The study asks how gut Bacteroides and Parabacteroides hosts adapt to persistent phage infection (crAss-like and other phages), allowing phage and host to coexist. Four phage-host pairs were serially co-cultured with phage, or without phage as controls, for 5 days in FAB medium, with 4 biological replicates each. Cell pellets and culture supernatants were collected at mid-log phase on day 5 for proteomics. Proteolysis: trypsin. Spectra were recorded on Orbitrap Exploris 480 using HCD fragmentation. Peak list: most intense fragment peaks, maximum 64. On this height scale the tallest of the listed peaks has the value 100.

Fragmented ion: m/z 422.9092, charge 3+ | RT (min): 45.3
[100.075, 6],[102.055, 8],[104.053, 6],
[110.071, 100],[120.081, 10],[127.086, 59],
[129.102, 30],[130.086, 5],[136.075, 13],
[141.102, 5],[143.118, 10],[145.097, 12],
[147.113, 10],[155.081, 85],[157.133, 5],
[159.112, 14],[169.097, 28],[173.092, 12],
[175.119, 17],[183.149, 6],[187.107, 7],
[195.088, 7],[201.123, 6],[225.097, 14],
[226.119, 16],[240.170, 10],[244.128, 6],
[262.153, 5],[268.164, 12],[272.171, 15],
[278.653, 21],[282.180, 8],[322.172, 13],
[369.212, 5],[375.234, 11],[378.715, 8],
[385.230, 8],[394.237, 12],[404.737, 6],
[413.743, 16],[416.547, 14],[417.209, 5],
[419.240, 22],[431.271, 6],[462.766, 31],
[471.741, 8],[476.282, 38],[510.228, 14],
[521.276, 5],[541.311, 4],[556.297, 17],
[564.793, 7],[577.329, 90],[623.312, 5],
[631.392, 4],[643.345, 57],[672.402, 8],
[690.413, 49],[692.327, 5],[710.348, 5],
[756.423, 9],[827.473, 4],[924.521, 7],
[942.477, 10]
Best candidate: ATAVPAIPDKAGR [0.99]
Modifications: none; Chemical formula: C55H95N17O17; Intensity explained: 28%; Cleavages seen: 8 of 12; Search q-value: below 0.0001; Protein: DUF2961 domain-containing protein (DWX27_16335, A0AAQ0LL38); Protein positions: 349-361; Order taken from the database: A1-T2, P8-D9, K10-G12
Peak labels: 145.097 is a2, 155.081 is b2-H2O, 173.092 is b2, 175.119 is y1, 226.119 is b3-H2O, 244.128 is b3, 268.164 is int(AVP), 282.180 is int(PAI), 369.212 is int(TAVP), 378.715 is y7²⁺, 431.271 is y4, 462.766 is y9²⁺, 643.345 is y6, 756.423 is y7, 827.473 is y8, 924.521 is y9
Apparently also in the isolation window: HSVGELSHFPR, 3+, precursor 422.55. Ions: 225.097 is b2, 272.171 is y2, 419.240 is y3, 510.228 is b5, 556.297 is y4, 623.312 is b6, 710.348 is b7, 942.477 is y8